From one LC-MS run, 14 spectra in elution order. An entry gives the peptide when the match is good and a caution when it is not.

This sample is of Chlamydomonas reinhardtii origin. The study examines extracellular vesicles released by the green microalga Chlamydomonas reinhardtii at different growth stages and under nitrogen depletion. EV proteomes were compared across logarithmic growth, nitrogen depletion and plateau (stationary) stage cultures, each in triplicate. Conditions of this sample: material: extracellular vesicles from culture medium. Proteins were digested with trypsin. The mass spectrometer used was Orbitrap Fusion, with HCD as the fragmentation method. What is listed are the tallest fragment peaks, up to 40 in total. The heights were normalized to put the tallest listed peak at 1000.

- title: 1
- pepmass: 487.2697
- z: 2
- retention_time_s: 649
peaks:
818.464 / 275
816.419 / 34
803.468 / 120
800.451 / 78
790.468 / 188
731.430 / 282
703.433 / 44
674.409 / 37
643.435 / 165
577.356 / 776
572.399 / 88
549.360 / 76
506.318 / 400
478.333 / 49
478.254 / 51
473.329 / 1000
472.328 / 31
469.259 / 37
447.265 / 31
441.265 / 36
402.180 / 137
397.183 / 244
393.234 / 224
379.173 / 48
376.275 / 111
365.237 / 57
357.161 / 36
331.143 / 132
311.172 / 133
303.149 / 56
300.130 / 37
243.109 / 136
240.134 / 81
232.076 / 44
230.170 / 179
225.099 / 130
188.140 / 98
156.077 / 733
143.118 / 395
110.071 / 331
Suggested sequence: (tmt)-YLAPGSH
P(correct): 99%
Precursor mass error: +1.7 ppm
Bond coverage: 6 of 6
Peptide ends: one end was not made by the enzyme
Peak identities:
110.07: immonium H
156.08: y1
225.10: y2-H2O
230.17: tag ion
243.11: y2
300.13: y3
365.24: a1
379.17: y4-H2O
393.23: b1
397.18: y4
506.32: b2
549.36: a3
577.36: b3
674.41: b4
703.43: a5
731.43: b5
790.47: a6
800.45: b6-H2O
818.46: b6

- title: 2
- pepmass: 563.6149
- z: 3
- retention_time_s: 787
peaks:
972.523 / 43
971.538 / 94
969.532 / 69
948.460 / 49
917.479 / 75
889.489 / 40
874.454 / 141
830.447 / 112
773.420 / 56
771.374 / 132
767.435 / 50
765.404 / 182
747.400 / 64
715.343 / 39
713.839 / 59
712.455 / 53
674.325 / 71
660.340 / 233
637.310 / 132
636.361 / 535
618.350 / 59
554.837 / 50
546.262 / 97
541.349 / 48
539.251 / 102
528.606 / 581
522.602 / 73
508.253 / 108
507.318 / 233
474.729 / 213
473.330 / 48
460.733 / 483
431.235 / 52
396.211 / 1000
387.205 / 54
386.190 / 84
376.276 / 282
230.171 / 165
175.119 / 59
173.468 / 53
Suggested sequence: (tmt)-SVEDLGSPQDAANR at M+1
P(correct): 85%
Bond coverage: 8 of 13
Peak identities:
175.12: y1
230.17: tag ion
386.19: y7^2
431.24: y4
546.26: y5
660.34: b4
674.33: y6
771.37: y7
773.42: b5
830.45: b6
889.49: a7
917.48: b7

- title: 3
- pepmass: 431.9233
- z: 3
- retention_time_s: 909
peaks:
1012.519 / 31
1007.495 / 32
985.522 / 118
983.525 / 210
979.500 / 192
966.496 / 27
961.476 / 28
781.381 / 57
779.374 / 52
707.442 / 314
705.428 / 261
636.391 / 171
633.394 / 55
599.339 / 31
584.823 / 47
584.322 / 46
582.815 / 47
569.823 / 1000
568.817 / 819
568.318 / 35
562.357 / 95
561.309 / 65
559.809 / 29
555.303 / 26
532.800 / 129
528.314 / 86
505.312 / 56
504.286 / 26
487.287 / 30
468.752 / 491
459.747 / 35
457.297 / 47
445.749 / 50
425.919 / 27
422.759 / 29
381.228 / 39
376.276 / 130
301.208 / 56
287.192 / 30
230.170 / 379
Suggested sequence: not identified

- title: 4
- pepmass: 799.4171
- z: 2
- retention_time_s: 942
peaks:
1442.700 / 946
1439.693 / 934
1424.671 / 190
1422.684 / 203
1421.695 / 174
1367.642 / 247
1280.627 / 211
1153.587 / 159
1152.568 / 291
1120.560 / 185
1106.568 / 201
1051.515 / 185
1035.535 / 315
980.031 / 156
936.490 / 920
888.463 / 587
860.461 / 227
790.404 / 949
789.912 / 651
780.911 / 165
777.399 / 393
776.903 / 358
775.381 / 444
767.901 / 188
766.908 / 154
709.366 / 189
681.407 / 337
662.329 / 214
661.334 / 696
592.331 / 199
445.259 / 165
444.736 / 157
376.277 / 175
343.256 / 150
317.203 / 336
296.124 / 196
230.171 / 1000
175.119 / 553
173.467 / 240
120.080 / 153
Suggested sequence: (tmt)-SQTDNLFASGTAR at M+1
P(correct): 99%
Bond coverage: 9 of 12
Peak identities:
120.08: immonium F
175.12: y1
230.17: tag ion
317.20: b1
445.26: b2
661.33: b4
709.37: y7
775.38: b5
789.91: parent-H2O^2
790.40: parent-NH3^2
888.46: b6
936.49: y9
1035.54: b7
1051.52: y10
1106.57: b8
1152.57: y11
1280.63: y12

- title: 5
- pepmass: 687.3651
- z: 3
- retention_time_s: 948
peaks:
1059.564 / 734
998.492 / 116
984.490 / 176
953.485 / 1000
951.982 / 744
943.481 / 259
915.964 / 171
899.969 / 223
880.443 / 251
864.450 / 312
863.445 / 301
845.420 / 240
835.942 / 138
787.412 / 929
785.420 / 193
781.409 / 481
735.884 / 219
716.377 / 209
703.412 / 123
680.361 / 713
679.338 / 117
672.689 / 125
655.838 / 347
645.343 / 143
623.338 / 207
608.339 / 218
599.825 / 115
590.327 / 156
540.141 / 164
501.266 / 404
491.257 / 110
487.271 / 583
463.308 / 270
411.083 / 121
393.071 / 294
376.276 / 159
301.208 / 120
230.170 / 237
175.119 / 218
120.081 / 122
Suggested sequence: (tmt)-AADASAERPVC(cam)LVTGASR
P(correct): 99%
Precursor mass error: +2.5 ppm
Bond coverage: 14 of 17
Peptide ends: one end was not made by the enzyme
Peak identities:
175.12: y1
230.17: tag ion
301.21: b1
487.27: b3
491.26: y5
501.27: b8^2
590.33: y6
599.83: y11-NH3^2
608.34: y11^2
645.34: b5
679.34: b11^2
703.41: y7
716.38: b6
735.88: b12^2
785.42: b13^2
787.41: y15^2
835.94: b14^2
845.42: b7
863.45: y8
864.45: b15^2
880.44: y17^2
899.97: b16^2
943.48: b17^2
984.49: b8-NH3
1059.56: y10

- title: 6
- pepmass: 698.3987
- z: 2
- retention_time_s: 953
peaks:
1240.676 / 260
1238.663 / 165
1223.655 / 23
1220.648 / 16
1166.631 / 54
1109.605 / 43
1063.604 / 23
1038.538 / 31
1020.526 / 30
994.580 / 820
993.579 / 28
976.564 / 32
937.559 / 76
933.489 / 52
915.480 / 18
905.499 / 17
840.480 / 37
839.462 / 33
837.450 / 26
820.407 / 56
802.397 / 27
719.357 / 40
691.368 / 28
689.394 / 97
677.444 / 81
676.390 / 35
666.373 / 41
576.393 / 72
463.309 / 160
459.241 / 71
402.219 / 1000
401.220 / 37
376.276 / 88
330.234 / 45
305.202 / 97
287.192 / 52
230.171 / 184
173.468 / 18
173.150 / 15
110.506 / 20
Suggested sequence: (tmt)-GN(deam)GPYTISK(tmt)
P(correct): 99%
Precursor mass error: +1.2 ppm
Bond coverage: 7 of 8
Peak identities:
230.17: tag ion
287.19: b1
376.28: y1
402.22: b2
459.24: b3
463.31: y2
576.39: y3
677.44: y4
689.39: parent-H2O^2
719.36: b5
802.40: b6-H2O
820.41: b6
905.50: a7
915.48: b7-H2O
933.49: b7
937.56: y6
976.56: y7-H2O
994.58: y7
1020.53: b8
1109.61: y8

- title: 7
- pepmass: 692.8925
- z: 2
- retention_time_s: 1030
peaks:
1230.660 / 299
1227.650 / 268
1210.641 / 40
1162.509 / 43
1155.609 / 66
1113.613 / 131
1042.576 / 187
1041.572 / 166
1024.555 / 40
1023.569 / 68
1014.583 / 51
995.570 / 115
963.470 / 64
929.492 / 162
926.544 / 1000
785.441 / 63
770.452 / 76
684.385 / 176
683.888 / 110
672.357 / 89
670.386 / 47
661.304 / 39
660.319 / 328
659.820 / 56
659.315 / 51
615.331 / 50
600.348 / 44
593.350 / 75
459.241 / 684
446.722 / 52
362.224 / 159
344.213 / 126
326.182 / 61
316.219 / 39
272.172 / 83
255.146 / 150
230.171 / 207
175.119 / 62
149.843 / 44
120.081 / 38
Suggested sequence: (tmt)-NN(deam)GVGISGIAPR
P(correct): 99%
Precursor mass error: +2.3 ppm
Bond coverage: 9 of 11
Peak identities:
175.12: y1
230.17: tag ion
255.15: y2-NH3
272.17: y2
316.22: a1
326.18: y3-NH3
344.21: b1
459.24: b2
600.35: y6
615.33: b4
672.36: b5
683.89: parent-H2O^2
684.39: parent-NH3^2
770.45: y8
785.44: b6
926.54: y10
929.49: b8
1014.58: a9
1023.57: y11-H2O
1041.57: y11
1042.58: b9
1113.61: b10

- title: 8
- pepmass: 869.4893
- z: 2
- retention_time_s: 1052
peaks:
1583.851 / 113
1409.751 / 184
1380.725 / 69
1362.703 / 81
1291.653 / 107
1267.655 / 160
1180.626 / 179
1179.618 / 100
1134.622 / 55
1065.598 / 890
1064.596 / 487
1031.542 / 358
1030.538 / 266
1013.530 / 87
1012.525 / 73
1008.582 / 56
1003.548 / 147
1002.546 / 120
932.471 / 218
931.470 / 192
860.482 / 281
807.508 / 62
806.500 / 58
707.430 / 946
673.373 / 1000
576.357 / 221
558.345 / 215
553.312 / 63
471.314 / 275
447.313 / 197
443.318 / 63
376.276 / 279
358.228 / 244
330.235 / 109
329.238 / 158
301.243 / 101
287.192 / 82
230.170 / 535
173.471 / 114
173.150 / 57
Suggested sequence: (tmt)-GALSN(deam)GGGSVPYAK(tmt) at M+1
P(correct): 90%
Bond coverage: 9 of 13
Peak identities:
230.17: tag ion
287.19: b1
330.24: a2
358.23: b2
376.28: y1
443.32: a3
447.31: y2
471.31: b3
558.35: b4
673.37: b5
707.43: y4
806.50: y5
807.51: y5+i
931.47: b9
932.47: b9+i
1002.55: a10
1003.55: a10+i
1012.53: b10-H2O
1013.53: b10-H2O+i
1030.54: b10
1031.54: b10+i
1064.60: y9
1065.60: y9+i
1179.62: y10
1180.63: y10+i
1362.70: y12-NH3

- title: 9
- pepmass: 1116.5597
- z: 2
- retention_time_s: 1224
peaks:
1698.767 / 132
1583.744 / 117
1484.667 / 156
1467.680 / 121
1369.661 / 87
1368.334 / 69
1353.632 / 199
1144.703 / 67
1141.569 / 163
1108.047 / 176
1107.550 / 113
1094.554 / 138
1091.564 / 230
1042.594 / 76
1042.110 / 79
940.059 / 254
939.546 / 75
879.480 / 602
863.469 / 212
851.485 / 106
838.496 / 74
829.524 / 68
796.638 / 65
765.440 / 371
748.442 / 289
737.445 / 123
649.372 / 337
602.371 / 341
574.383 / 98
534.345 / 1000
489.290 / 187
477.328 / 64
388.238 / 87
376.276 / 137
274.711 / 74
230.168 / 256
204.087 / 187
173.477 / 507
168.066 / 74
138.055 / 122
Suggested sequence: (tmt)-GTTLYNPDYDDVN(deam)GTK(tmt)
P(correct): 99%
Precursor mass error: +2.2 ppm
Bond coverage: 12 of 15
Peak identities:
230.17: tag ion
376.28: y1
388.24: b2
477.33: y2
489.29: b3
534.35: y3
602.37: b4
649.37: y4
737.45: a5
748.44: y5
765.44: b5
851.49: a6
863.47: y6
879.48: b6
1091.56: b8
1107.55: parent-H2O^2
1108.05: parent-NH3^2
1141.57: y8
1353.63: y10
1369.66: b10
1467.68: y11
1484.67: b11
1583.74: b12
1698.77: b13

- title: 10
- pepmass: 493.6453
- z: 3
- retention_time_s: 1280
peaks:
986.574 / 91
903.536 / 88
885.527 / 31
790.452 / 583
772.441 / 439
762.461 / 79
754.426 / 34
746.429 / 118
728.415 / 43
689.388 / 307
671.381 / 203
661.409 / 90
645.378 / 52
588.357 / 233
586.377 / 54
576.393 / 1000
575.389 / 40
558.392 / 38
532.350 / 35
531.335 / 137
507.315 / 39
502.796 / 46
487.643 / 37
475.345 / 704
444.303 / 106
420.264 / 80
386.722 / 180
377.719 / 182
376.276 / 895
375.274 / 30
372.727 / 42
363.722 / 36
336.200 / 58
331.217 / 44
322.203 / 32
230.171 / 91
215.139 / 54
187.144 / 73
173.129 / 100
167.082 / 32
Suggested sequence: (tmt)-TLSGTTLTVK(tmt)
P(correct): 99%
Precursor mass error: +1.3 ppm
Bond coverage: 8 of 9
Peptide ends: one end was not made by the enzyme
Peak identities:
187.14: int TL-CO
215.14: int TL
230.17: tag ion
331.22: b1
376.28: y1
444.30: b2
475.35: y2
487.64: parent-H2O^3
531.34: b3
576.39: y3
588.36: b4
762.46: a6
772.44: b6-H2O
790.45: b6
885.53: b7-H2O
903.54: b7
986.57: b8-H2O

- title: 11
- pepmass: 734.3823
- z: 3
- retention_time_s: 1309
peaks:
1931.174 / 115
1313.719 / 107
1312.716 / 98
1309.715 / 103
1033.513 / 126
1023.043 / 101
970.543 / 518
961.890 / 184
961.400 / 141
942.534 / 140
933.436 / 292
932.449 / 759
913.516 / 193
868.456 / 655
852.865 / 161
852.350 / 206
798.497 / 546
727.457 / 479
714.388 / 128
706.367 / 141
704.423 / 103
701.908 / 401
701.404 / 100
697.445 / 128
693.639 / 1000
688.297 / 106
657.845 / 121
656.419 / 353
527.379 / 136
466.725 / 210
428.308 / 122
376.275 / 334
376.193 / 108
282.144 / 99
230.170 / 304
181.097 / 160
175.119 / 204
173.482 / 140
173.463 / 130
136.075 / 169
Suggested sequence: (tmt)-VVVEAAN(deam)GPTTPEGDM(ox)VLR
P(correct): 90%
Precursor mass error: +0.1 ppm
Bond coverage: 11 of 18
Peak identities:
175.12: y1
230.17: tag ion
428.31: b2
466.73: y8^2
527.38: b3
656.42: b4
706.37: y6
727.46: b5
798.50: b6
868.46: y8-CH4SO
913.52: b7
932.45: y8
970.54: b8
1033.51: y9

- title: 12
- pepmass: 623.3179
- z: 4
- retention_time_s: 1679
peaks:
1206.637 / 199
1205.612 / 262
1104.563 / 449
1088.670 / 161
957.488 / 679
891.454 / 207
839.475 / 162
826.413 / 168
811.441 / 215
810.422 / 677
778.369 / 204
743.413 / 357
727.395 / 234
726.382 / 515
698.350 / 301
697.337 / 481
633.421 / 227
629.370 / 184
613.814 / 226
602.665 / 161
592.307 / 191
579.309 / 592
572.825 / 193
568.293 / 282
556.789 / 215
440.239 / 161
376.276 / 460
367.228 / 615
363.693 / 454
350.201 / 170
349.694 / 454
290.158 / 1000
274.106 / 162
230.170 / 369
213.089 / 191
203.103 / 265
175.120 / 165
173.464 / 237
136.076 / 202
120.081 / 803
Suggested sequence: (tmt)-HPDFLSGEATTFFIEQHQR at M+1
P(correct): 99%
Bond coverage: 14 of 18
Peak identities:
120.08: immonium F
175.12: y1
203.10: int TT
213.09: int PD
230.17: tag ion
274.11: int SGE
290.16: b3^2
363.69: b4^2
367.23: b1
440.24: y3
556.79: b8^2
568.29: y4
579.31: b3
592.31: b9^2
697.34: y5
726.38: b4
810.42: y6
839.48: b5
957.49: y7
1104.56: y8
1205.61: y9

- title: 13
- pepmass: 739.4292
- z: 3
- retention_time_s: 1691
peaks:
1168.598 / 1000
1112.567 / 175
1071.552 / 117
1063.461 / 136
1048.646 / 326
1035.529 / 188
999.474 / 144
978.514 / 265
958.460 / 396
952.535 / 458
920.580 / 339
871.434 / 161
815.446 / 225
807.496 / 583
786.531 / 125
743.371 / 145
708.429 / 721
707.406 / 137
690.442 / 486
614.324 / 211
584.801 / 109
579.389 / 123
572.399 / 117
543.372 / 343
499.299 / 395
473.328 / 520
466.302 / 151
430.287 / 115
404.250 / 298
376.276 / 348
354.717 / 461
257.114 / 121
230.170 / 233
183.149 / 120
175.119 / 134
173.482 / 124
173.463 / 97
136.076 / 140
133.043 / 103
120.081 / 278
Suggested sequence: (tmt)-GSSSGPLYGPGAAVTIVPK(tmt)
P(correct): 90%
Precursor mass error: +1.8 ppm
Bond coverage: 7 of 18
Peptide ends: one end was not made by the enzyme
Peak identities:
136.08: immonium Y
230.17: tag ion
376.28: y1
473.33: y2
572.40: y3
786.53: y5
815.45: b7
978.51: b8
1035.53: b9

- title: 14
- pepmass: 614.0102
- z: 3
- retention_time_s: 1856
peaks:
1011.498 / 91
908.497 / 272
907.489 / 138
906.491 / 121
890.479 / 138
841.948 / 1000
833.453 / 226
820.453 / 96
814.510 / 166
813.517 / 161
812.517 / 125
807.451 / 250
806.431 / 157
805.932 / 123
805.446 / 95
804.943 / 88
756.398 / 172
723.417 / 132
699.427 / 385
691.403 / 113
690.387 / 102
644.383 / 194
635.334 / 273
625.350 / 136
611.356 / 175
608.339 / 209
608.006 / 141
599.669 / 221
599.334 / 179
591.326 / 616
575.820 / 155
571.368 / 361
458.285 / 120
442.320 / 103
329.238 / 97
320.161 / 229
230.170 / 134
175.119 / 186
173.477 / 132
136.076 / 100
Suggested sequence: no confident match